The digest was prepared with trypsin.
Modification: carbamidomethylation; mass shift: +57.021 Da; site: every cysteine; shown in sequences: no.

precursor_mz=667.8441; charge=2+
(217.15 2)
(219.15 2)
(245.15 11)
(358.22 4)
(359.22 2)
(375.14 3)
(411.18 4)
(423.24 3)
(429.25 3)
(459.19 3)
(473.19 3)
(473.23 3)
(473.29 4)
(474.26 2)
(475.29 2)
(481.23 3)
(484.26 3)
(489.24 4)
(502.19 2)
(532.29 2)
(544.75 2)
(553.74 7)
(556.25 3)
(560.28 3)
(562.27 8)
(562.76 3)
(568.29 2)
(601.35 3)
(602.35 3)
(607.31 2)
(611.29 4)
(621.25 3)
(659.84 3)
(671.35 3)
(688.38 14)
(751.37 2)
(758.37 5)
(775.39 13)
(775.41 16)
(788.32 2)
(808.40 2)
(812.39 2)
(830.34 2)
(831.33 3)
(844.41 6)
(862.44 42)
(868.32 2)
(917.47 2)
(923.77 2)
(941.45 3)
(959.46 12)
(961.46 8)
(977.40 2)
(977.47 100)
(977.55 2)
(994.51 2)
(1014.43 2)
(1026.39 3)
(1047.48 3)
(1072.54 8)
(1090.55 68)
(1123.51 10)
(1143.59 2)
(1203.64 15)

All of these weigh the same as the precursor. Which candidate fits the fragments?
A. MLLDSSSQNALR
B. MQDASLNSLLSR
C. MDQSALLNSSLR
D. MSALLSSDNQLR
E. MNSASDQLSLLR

Which one? A, MLLDSSSQNALR. b and y ions with a match: 10 for A, 2 for B, 3 for C, 2 for D and 2 for E.

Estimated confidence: 99%
Fragment annotation: y5 601.35, y6 688.38, y7 775.41, y8 862.44, y9 977.47, y9++ 489.24, y10 1090.55, y11 1203.64, b3 358.22, b5 560.28, b10 1047.48, y6-NH3 671.35, y7-NH3 758.37, y9-H2O 959.46, y10-H2O 1072.54